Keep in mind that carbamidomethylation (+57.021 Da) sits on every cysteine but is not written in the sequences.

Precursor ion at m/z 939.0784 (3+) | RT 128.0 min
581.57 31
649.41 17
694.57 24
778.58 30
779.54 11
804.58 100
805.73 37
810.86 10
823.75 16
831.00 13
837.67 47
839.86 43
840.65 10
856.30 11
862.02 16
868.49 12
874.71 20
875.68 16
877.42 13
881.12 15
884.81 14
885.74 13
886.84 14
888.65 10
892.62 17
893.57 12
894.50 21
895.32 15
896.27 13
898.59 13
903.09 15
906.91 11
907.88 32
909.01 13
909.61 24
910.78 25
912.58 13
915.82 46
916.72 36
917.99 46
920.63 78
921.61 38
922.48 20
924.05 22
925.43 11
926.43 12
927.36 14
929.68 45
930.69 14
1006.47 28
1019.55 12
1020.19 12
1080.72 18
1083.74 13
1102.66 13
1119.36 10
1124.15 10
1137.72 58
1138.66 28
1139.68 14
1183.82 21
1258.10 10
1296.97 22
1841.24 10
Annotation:
y8 804.58
y10 +FE 1080.72
y11 +G 1137.72
y16^2+ 839.86
y20^2+ 1019.55
b5 649.41
b6 +E 778.58
b7 +M 909.61
b16^2+ 868.49
b20^2+ 1083.74
b21^2+ +A 1119.36
b7-NH3 892.62
b22-H2O^2+ 1183.82
b9-NH3 or b18^2+ 1006.47
b6 13C 779.54
y8 13C 805.73
b7-NH3 13C 893.57
Rank 1: NM[Oxidation]NCIEMGGN[Deamidated]PLENSGFEPGAFDGLK
Confidence in the match: very weak, 35%
Next best: NM[Oxidation]NCIEMGGNPLEN[Deamidated]SGFEPGAFDGLK [very weak, 35%]; none of these [very weak, 30%]
Neutral mass: 2814.213 Da

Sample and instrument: In terms of species, the sample is from Homo sapiens. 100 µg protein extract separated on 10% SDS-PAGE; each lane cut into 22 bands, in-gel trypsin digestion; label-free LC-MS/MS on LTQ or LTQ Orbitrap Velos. Conditions of this sample: material: carotid atherosclerotic plaque tissue; clinical group: carotid atherosclerosis; method: SDS-PAGE in-gel tryptic digest, label-free LC-MS/MS; fraction: gel band 5. The protein sample was treated with trypsin for digestion. The peptide ions were fragmented by CID. Fragment tolerance: 0.5 m/z.